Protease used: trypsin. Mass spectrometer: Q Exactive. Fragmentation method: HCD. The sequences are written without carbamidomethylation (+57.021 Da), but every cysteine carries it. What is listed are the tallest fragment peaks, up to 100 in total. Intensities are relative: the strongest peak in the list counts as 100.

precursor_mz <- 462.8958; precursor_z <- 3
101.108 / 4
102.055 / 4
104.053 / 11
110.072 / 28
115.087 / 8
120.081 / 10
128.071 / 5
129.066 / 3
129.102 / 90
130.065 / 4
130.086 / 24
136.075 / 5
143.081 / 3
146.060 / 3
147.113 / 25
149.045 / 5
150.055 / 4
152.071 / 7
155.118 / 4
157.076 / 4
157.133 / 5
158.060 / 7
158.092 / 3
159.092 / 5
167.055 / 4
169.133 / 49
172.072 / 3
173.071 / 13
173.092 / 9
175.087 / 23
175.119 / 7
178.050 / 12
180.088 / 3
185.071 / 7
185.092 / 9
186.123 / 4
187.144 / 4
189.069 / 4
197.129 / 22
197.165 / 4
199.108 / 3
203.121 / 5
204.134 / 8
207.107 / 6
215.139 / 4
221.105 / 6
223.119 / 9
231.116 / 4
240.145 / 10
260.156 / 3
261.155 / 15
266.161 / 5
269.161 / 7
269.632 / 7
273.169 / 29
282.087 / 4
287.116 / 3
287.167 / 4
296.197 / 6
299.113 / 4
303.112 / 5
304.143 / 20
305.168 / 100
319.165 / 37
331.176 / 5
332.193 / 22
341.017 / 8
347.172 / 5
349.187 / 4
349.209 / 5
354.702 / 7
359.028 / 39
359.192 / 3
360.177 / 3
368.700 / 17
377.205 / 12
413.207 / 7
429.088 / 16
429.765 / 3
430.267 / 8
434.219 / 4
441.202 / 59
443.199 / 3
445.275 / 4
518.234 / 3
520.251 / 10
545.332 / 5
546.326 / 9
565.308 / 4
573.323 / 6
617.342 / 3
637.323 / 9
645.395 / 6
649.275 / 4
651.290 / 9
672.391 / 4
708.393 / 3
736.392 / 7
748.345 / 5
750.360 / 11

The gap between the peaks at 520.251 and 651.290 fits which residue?
The observed gap, 131.039, agrees with the residue mass of methionine (M), 131.040.

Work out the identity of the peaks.
- 147.113: y1 +K
- 349.187: y2 +W(ox)
- 520.251: y4 +GN
- 651.290: y5 +M
- 750.360: y6 +V
- 304.143: b2 +M(ox)R
- 441.202: b3 +H
- 221.105: b3^2+
- 269.632: b4^2+ +P
- 637.323: b5 +V
- 319.165: b5^2+
- 736.392: b6 +V
- 368.700: b6^2+
- 434.219: b7^2+ +M
- 129.102: y1-H2O
- 130.086: y1-NH3
- 331.176: y2-H2O
- 240.145: b2-CH4SO
- 287.116: b2-NH3
- 377.205: b3-CH4SO
- 573.323: b5-CH4SO
- 672.391: b6-CH4SO
- 413.207: a3
- 708.393: a6
- 296.197: int(PVV)
- 303.112: int(MGN)
- 101.108: imm K
- 104.053: imm M
- 110.072: imm H
- 159.092: imm W

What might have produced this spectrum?
#1 M(ox)RHPVVMGNW(ox)K (prob. 0.85)
#2 M(ox)RHPVVM(ox)GNWK (prob. 0.10)
The peaks do not settle the modification site.

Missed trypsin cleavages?
1 in total, after R2.

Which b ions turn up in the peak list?
b2, b3, b4, b5, b6 and b7.

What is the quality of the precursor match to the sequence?
The theoretical m/z is 462.8972, which gives an error of -2.9 ppm.

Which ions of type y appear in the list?
y1, y2, y4, y5 and y6.